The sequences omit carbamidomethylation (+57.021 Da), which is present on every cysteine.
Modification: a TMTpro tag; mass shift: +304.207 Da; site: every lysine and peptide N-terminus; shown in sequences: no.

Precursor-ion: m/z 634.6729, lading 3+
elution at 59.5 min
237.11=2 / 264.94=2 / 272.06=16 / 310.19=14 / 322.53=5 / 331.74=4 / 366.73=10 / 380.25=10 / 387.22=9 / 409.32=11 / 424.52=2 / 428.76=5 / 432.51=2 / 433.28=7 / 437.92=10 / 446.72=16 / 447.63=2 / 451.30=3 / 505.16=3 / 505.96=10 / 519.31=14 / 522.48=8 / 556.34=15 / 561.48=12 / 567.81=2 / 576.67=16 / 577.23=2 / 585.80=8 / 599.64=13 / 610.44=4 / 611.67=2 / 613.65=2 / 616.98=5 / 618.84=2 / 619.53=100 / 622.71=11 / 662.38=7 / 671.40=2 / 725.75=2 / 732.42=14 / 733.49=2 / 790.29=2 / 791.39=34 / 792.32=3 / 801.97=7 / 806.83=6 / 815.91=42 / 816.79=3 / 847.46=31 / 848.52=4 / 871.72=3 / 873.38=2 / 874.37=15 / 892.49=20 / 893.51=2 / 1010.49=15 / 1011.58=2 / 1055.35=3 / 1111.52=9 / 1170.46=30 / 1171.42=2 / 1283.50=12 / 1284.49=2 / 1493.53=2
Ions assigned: y2 +PR at 272.06, y3 +H at 409.32, y4 +L at 522.48, y5 +P at 619.53, y5^2 at 310.19, y6 +L at 732.42, y6^2 at 366.73, y7 +D at 847.46, y8 +Y at 1010.49, y8^2 at 505.96, y9 +T at 1111.52, y9^2 at 556.34, y11^2 +TE at 671.40, b1 +Q at 433.28, b2 +Q at 561.48, b3 +T at 662.38, b4 +E at 791.39, b5 +T at 892.49, b5^2 at 446.72, b6 +Y at 1055.35, b7 +D at 1170.46, b7^2 at 585.80, b8 +L at 1283.50, b11^2 +PLH at 815.91, b5-18 at 874.37, b6-18^2 at 519.31, b7-18^2 at 576.67, b11-18^2 at 806.83, y6 13C at 733.49, b4 13C at 792.32, y7 13C at 848.52, b5 13C at 893.51, y8 13C at 1011.58, b7 13C at 1171.42, b8 13C at 1284.49
Ranking:
1. QQTETYDLPLHPR | firm
Mods: only the fixed ones | Molecular formula: C78[13C]7H133N21[15N]2O26 | Monoisotopic mass: 1900.9968 Da | Precursor error: +0.1 ppm | Backbone bonds with an ion: 11 of 12 | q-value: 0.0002 | Source protein: Retinal-specific phospholipid-transporting ATPase ABCA4 (Abca4, O35600) | Location: 2250-2262 | Residues the ladder does not order: P12-R13

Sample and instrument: Organism(s): Mus musculus. Sample details: material: retina; mixed conditions: nine mouse strains at 4, 12 and 18 months, both sexes, plus pooled carrier channel. The sample was digested using trypsin. Measured on Orbitrap Eclipse (CID). Fragment m/z values are accurate only to about 0.5.